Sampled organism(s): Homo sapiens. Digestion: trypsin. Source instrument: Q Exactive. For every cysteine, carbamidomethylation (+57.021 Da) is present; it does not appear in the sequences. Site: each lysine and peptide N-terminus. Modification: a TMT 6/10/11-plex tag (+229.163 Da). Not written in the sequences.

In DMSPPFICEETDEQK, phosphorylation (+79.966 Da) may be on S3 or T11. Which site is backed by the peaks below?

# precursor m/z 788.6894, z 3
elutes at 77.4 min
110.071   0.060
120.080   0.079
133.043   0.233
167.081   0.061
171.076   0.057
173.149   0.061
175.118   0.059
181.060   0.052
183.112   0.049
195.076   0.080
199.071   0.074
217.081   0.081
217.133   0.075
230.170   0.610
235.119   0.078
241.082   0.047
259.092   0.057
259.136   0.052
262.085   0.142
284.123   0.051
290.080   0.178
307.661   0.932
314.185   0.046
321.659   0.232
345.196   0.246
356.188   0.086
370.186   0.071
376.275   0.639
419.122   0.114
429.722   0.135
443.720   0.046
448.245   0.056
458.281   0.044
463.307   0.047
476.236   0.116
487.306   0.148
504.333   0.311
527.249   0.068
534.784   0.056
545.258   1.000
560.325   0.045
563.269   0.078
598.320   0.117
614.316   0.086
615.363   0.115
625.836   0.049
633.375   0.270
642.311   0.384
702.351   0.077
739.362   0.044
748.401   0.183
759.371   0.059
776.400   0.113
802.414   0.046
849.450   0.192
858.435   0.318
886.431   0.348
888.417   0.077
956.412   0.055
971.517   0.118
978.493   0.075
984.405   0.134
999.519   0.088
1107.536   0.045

Modification at S3 explains y5 at 849.450, y6 at 978.493 and b6 at 984.405; modification at T11 does not. Modification site S3, peptide DMS[+79.9663]PPFICEETDEQK.

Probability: 0.99
Ion assignments: y1 (376.275), y2 (504.333), y3 (633.375), y4 (748.401), y5 (849.450), y6 (978.493), y7 (1107.536), b1 (345.196), b2 (476.236), b6 (984.405), y2-NH3 (487.306), y3-H2O (615.363), b3-H3PO4 (545.258), b4-H3PO4 (642.311), b5-H3PO4 (739.362), b6-H3PO4 (886.431), b7-H3PO4 (999.519), a2 (448.245), a6 (956.412), int TD-H2O (199.071), int TD (217.081), int EE-H2O (241.082), int EE (259.092), int CE-CO (262.085), int CE (290.080), int CEE (419.122), imm(F) (120.080), imm(C(cam)) (133.043), whole tag (230.170)